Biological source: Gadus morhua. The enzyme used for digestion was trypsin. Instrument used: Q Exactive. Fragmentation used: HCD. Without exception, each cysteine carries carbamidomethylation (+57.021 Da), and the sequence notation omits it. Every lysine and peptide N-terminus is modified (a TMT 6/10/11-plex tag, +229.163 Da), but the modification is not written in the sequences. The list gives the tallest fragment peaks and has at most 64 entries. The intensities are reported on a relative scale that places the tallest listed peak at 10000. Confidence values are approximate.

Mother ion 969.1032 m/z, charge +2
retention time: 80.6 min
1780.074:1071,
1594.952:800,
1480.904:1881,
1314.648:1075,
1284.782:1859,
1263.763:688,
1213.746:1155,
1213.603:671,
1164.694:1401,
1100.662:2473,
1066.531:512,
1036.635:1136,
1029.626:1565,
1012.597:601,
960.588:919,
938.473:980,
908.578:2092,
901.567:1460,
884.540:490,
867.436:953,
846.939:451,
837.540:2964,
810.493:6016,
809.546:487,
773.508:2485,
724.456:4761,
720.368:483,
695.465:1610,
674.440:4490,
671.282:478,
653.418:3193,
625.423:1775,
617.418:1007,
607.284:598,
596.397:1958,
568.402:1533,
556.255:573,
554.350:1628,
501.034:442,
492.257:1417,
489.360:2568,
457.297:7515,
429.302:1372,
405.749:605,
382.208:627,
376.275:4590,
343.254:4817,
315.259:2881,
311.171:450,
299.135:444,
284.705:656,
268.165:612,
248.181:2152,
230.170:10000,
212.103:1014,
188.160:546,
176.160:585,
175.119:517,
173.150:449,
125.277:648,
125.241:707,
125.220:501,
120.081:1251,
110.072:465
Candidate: LNPVALAQQVGQLK - confident
Modified residues: only the fixed ones
Molecular formula: C82[13C]8H155N21[15N]2O23
Precursor error: +2.2 ppm
Backbone bonds with an ion: 13 of 13
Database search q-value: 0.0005
From protein: Dynactin 2 (p50) (DCTN2, A0A8C5D1U4)
Measured neutral mass: 1936.192 Da
Stretches of unproven order: none
Assignments: 230.170 cleaved tag; 457.297 b2; 343.254 b1; 724.456 b5; 376.275 y1; 674.440 y4; 653.418 b4; 837.540 b6; 315.259 a1; 489.360 y2; 773.508 y5; 1100.662 y8; 908.578 b7; 1480.904 y12; 1284.782 y10; 625.423 a4; 554.350 b3; 1029.626 y7; 901.567 y6; 1164.694 b9; 429.302 a2; 1213.746 y9; 1036.635 b8; 212.103 int NP; 617.418 y3; 960.588 p-NH3++; 1594.952 y13; 1263.763 b10; 382.208 int NPVA; 268.165 int PVA; 1012.597 y7-NH3; 884.540 y6-NH3; 809.546 a6; 311.171 int NPV